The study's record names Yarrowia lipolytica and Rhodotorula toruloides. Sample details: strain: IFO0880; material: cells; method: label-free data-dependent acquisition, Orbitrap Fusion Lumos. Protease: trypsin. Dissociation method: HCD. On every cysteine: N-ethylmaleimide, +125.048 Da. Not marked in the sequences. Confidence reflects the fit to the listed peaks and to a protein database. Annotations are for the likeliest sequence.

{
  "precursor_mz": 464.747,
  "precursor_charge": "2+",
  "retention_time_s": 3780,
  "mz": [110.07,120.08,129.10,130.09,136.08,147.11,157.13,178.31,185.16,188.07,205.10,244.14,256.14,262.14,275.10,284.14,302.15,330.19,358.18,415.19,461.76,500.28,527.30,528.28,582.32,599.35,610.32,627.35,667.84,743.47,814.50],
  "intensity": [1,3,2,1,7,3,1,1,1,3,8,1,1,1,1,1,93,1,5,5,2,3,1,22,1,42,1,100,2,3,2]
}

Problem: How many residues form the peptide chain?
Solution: 7 residues in total.

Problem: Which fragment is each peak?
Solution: 205.10 is y1+ | 302.15 is y2+ | 415.19 is b3+ | 528.28 is b4+ | 627.35 is b5+ | 284.14 is y2-H2O+ | 610.32 is b5-NH3+ | 500.28 is a4+ | 599.35 is a5+

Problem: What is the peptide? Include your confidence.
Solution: REELVPW, probability 0.95

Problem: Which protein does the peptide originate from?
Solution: histidine--tRNA ligase (AAT19DRAFT_8575, A0A2T0AHM0, Rhodotorula toruloides), residues 568 to 574; the same sequence is also encoded elsewhere (other genes: 2).